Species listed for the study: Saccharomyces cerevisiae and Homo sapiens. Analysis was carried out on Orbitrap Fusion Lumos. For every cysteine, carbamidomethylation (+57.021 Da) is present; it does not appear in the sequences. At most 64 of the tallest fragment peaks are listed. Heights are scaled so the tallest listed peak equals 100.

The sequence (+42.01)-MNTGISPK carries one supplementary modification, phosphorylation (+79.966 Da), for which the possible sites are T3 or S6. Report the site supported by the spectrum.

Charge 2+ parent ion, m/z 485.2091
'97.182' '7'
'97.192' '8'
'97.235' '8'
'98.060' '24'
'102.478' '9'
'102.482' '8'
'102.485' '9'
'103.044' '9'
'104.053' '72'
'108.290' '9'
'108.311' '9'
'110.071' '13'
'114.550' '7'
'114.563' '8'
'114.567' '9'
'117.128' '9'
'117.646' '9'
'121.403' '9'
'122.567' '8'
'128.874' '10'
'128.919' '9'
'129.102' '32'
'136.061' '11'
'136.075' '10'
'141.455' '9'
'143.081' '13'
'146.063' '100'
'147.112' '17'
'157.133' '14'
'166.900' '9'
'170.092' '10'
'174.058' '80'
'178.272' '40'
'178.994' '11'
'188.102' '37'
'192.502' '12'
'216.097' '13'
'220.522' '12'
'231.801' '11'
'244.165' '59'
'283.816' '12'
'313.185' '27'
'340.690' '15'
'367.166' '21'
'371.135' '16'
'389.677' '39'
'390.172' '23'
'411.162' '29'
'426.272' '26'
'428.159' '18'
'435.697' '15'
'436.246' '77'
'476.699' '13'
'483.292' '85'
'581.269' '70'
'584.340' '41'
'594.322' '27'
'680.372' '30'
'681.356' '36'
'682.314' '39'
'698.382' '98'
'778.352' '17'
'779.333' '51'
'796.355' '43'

The modified site is S6, giving (+42.01)-MNTGIS(+79.97)PK. S6, not T3, is consistent with y_3 at 411.162 and y_5 at 581.269.

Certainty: 99%
Peak assignments: {"147.112": "y_1", "244.165": "y_2", "411.162": "y_3", "581.269": "y_5", "682.314": "y_6", "796.355": "y_7", "174.058": "b_1", "129.102": "y_1-H2O", "313.185": "y_3-H3PO4", "426.272": "y_4-H3PO4", "483.292": "y_5-H3PO4", "584.340": "y_6-H3PO4", "698.382": "y_7-H3PO4", "778.352": "y_7-H2O", "779.333": "y_7-NH3", "389.677": "y_7-H2O++", "390.172": "y_7-NH3++", "371.135": "b_3-H2O", "428.159": "b_4-H2O", "146.063": "a_1", "476.699": "precursor-NH3++", "188.102": "NT-CO internal", "216.097": "NT internal", "104.053": "imm M"}